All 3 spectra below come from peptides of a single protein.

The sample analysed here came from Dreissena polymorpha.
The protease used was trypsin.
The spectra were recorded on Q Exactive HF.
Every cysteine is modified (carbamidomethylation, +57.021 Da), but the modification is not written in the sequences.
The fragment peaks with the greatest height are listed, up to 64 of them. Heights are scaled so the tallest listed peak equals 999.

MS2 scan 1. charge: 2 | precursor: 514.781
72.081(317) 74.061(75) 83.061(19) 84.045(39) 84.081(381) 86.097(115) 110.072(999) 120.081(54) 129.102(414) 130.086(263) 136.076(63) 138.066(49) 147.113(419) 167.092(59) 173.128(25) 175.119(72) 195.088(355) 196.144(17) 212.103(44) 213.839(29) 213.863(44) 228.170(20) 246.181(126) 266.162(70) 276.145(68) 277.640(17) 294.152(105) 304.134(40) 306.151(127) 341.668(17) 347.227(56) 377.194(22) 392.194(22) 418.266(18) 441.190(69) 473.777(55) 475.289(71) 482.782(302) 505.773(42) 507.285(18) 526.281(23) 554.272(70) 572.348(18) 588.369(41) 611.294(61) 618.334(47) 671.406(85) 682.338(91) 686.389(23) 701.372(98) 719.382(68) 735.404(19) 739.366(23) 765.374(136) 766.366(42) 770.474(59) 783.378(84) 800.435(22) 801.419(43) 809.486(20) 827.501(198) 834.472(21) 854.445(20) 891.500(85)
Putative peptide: HGVM(ox)IGATVK
Assignment confidence: confident
Peak annotations:
110.072	immonium H
147.113	y1
129.102	y1-18
84.081	immonium K-17
195.088	b2
72.081	immonium V
482.782	prec-64^2
130.086	y1-17
827.501	y9-64
765.374	b8-18
306.151	b6^2
246.181	y2
86.097	immonium L/I
294.152	b3
682.338	b7
891.500	y9
671.406	y7-64
783.378	b8
74.061	immonium T
475.289	y5
266.162	a3
554.272	b5
441.190	b4
276.145	b3-18
719.382	b8-64
611.294	b6
167.092	a2
770.474	y8-64
347.227	y3
618.334	b7-64
505.773	prec-18^2
588.369	y6
304.134	internal GVM(ox)
526.281	a5
392.194	b8^2
377.194	b4-64
834.472	y8
228.170	y2-18
735.404	y7
418.266	y4
341.668	b7^2
277.640	b5^2

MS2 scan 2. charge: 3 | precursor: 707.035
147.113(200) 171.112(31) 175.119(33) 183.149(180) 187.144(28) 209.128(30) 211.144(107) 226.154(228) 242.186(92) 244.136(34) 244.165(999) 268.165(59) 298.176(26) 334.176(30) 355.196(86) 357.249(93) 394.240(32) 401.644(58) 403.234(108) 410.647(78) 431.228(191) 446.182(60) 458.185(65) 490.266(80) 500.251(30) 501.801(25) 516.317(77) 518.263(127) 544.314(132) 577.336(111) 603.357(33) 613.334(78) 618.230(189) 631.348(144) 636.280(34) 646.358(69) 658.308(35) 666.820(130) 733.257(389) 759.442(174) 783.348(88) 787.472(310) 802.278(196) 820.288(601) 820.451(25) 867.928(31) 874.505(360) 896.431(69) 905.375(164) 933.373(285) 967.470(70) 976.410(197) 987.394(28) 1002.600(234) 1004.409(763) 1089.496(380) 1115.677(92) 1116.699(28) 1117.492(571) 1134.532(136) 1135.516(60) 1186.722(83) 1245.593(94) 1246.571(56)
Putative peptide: RCEGDDSIAIKSPIGYLPK
Assignment confidence: confident
Peak annotations:
244.165	y2
1004.409	b9
820.288	b7
1117.492	b10
733.257	b6
1089.496	a10
874.505	y8
787.472	y7
933.373	b8
1002.600	y9
226.154	y2-18
147.113	y1
976.410	a9
802.278	b7-18
431.228	internal PIGY
618.230	b5
183.149	internal PI-28
905.375	a8
544.314	internal PIGYL
666.820	b12^2
577.336	y5
211.144	internal PI
1245.593	b11
357.249	y3
1115.677	y10
242.186	internal IK
355.196	internal SPIG
1186.722	y11
410.647	b7^2
458.185	b8-18^2
446.182	b3
268.165	internal PIG
401.644	b7-18^2
658.308	b12-17^2
394.240	y7^2
171.112	internal IG
334.176	internal IGY
987.394	b9-17
298.176	internal SPI
501.801	y9^2

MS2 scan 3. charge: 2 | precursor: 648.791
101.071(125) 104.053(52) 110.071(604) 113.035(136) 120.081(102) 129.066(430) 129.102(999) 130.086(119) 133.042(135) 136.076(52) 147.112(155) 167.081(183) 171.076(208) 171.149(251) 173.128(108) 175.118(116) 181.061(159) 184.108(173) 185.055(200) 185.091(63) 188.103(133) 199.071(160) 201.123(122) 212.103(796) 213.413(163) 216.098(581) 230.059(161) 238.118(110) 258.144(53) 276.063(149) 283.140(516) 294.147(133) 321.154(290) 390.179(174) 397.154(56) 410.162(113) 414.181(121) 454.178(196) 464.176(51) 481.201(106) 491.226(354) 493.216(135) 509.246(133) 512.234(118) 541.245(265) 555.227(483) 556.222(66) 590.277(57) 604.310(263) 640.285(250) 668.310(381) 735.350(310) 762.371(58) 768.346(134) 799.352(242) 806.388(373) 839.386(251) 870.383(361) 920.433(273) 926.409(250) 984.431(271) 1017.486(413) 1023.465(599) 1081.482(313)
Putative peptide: TNPNAMLTCM(ox)K
Assignment confidence: confident
Peak annotations:
129.102	y1-18
216.098	b2
283.140	internal PNA
555.227	y4
1017.486	y9-64
668.310	y5
806.388	y7-64
870.383	y7
491.226	y4-64
1081.482	y9
735.350	y6-64
920.433	y8-64
984.431	y8
541.245	y9^2
604.310	y5-64
799.352	y6
454.178	y3
390.179	y3-64
199.071	b2-17
147.112	y1
133.042	immonium C(cam)
294.147	y2
509.246	y9-64^2
188.103	a2
414.181	internal PNAM
130.086	y1-17
410.162	b4-17
481.201	b5-17
104.053	immonium M
Apparently also in the isolation window: CDPSAQFGTCR, charge 2, m/z 649.77; its peaks: y1 175.118, b2 276.063, y4 493.216, y5 640.285, y6 768.346, y7 839.386, y8 926.409, y9 1023.465

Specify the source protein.
phosphoenolpyruvate carboxykinase (GTP) (DPMN_174514, A0A9D4E6I1).

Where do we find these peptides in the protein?
TNPNAMLTCMK (364-374), HGVMIGATVK (473-482), RCEGDDSIAIKSPIGYLPK (563-581).

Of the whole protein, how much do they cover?
6% (40 of 650 residues).